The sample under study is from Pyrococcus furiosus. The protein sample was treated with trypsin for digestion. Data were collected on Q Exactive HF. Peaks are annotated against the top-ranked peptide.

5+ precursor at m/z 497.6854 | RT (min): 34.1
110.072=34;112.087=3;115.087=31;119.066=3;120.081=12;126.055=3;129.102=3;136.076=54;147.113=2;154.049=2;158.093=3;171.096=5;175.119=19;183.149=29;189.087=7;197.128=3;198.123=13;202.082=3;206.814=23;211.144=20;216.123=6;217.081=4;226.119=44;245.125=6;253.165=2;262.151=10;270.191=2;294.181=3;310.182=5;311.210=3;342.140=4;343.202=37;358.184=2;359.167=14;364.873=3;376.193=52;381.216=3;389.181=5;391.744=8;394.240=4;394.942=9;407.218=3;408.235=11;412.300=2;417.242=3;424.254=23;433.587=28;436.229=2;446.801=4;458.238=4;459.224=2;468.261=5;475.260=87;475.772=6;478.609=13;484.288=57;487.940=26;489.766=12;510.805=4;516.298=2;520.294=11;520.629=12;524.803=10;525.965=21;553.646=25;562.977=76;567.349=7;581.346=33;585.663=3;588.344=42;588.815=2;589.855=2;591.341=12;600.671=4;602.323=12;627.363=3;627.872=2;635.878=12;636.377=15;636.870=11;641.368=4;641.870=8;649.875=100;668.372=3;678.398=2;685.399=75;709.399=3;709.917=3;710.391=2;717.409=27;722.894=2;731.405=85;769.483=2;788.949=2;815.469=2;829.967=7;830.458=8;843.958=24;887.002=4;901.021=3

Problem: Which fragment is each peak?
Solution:
mz,ion
110.07,immonium H
112.09,immonium R-NH3
136.08,immonium Y
158.09,y1-NH3
175.12,y1
183.15,internal IP-CO
189.09,internal DT-CO
198.12,internal PQ-CO
202.08,internal NS
211.14,internal IP
217.08,internal DT
226.12,internal PQ
245.13,y2-NH3
253.17,b2-NH3
262.15,y2
270.19,b2
343.20,y6^2+
358.18,y3-H2O
359.17,y3-NH3
376.19,y3
389.18,internal YPQ
424.25,internal PLVN
433.59,b11^3+
458.24,y4-NH3
468.26,b8^2+
475.26,y4
484.29,b4
487.94,b12^3+
520.29,b13^3+
520.63,b13^3+ isotope
524.80,b9^2+
562.98,b14^3+
581.35,b10^2+
588.34,y5
600.67,b15^3+
641.37,b11-NH3^2+
649.88,b11^2+
668.37,y6-NH3
685.40,y6
710.39,y12-NH3^2+
722.89,b12-NH3^2+
731.41,b12^2+
843.96,b14^2+

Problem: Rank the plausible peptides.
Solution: IRVDTRGHLLHYPQIPLVNSR
Match confidence: 0.99

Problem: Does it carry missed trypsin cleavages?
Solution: Cleavage did not occur after R2 and R6; the total is 2.

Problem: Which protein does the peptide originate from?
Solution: DNA-directed RNA polymerase subunit beta (PF1564, Q8U0M3), residues 683 to 703.